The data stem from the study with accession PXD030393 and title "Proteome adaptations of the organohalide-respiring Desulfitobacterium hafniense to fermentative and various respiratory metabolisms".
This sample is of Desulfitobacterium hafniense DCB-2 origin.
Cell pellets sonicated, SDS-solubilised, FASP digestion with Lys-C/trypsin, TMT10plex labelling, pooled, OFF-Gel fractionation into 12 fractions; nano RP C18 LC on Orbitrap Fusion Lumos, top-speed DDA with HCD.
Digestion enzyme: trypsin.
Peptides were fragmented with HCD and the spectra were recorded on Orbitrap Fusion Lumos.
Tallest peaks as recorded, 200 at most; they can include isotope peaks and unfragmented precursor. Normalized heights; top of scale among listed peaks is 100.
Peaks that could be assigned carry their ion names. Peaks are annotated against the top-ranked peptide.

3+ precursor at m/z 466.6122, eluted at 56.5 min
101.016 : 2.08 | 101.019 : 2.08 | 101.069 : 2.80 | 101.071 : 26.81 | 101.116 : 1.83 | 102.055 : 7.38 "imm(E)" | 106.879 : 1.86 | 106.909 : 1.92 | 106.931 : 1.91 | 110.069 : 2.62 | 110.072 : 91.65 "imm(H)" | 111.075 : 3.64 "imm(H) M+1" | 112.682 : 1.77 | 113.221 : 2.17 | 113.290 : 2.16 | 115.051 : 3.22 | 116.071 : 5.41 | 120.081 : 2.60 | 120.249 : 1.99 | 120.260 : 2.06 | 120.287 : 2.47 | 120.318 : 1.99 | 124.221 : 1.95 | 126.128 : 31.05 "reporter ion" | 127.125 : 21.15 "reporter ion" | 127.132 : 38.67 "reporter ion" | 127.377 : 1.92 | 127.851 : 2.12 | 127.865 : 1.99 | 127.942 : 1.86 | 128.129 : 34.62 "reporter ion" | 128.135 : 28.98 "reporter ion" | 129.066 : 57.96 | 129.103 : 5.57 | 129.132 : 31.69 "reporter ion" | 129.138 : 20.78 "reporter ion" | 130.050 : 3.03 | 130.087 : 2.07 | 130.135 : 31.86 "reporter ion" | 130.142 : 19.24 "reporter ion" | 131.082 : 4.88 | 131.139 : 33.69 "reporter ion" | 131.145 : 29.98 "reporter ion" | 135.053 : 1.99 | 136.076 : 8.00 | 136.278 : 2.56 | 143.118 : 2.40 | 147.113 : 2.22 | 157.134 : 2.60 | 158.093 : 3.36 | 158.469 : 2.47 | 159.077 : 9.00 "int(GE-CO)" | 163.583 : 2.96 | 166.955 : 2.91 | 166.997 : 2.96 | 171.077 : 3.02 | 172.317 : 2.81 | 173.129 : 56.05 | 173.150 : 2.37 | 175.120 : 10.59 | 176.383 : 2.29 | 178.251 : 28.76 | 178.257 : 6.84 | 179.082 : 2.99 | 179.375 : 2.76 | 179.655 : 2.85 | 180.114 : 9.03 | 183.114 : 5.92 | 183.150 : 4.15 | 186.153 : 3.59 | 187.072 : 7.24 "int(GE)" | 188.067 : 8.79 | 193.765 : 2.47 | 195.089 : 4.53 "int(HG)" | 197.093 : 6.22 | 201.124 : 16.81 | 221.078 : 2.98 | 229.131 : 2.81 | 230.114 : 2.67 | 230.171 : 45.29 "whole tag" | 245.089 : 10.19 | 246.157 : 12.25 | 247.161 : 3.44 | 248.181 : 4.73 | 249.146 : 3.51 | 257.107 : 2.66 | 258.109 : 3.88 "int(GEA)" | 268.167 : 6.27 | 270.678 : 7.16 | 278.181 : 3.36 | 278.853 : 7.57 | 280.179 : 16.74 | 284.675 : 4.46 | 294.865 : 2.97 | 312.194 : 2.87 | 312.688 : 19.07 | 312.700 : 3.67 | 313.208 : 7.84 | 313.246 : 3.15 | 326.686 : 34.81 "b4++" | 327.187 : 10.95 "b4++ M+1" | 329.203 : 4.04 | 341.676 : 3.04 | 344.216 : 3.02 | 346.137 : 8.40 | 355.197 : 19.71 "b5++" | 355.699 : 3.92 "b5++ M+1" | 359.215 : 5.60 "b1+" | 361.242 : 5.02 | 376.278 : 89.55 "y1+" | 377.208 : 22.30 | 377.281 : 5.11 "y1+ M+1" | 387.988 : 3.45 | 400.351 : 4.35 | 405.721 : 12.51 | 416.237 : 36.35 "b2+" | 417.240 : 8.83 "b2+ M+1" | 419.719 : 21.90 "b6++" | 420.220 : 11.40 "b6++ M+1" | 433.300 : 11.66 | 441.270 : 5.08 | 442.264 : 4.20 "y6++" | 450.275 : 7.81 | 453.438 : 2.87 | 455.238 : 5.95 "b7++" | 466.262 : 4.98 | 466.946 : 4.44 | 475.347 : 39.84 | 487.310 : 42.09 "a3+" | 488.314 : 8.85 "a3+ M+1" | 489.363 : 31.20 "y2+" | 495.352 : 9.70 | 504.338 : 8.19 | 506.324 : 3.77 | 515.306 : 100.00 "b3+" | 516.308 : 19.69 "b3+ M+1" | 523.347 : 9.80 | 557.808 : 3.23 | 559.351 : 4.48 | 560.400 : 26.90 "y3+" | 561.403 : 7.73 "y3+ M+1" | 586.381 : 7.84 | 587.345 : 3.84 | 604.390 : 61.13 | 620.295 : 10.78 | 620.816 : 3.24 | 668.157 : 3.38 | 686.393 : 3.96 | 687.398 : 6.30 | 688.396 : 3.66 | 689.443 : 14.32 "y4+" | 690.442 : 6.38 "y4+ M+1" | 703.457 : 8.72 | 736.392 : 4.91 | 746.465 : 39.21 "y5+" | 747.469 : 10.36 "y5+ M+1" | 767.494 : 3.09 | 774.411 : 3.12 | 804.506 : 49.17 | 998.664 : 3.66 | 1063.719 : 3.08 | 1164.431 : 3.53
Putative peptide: [+229.1629]-EGVHGEALK[+229.1629]
Confidence: almost certain
Monoisotopic mass: 1396.8080 Da
Precursor mass error: +4.8 ppm
Bonds covered: 8 of 8
Neutral mass: 1396.815 Da